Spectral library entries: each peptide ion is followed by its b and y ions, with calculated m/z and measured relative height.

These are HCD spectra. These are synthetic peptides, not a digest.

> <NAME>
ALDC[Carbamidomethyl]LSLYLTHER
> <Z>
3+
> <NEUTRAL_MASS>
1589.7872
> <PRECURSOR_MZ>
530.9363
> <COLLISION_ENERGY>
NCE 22
m/e, rel_int, ion
185.128, 15, b2
300.155, 3, b3
509.769, 7, y8(2+)
542.268, 2, y4
566.311, 7, y9(2+)
646.327, 14, y10(2+)
655.352, 3, y5
703.840, 100, y11(2+)
760.382, 5, y12(2+)
818.416, 2, y6
1018.532, 3, y8

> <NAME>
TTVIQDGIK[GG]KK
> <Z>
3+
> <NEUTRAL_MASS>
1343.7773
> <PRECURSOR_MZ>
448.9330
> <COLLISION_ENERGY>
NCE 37
m/e, rel_int, ion
147.113, 24, y1
203.103, 64, b2
259.176, 3, y3(2+)
275.208, 35, y2
302.171, 4, b3
315.719, 15, y4(2+)
344.229, 28, y5(2+)
401.743, 10, y6(2+)
415.255, 2, b4
465.772, 44, y7(2+)
517.346, 94, y3
522.314, 63, y8(2+)
571.848, 15, y9(2+)
622.372, 2, y10(2+)
630.430, 17, y4
687.451, 79, y5
802.478, 100, y6
930.537, 44, y7
1043.621, 18, y8

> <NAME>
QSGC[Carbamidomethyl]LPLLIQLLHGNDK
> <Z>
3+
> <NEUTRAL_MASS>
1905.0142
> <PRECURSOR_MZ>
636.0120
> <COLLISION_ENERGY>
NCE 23
m/e, rel_int, ion
216.098, 4, b2
273.119, 4, b3
433.204, 2, y4
519.291, 4, y9(2+)
570.263, 4, y5
575.833, 2, y10(2+)
632.375, 2, y11(2+)
680.901, 100, y12(2+)
683.347, 2, y6
737.443, 25, y13(2+)
817.458, 4, y14(2+)
845.969, 15, y15(2+)
889.485, 6, y16(2+)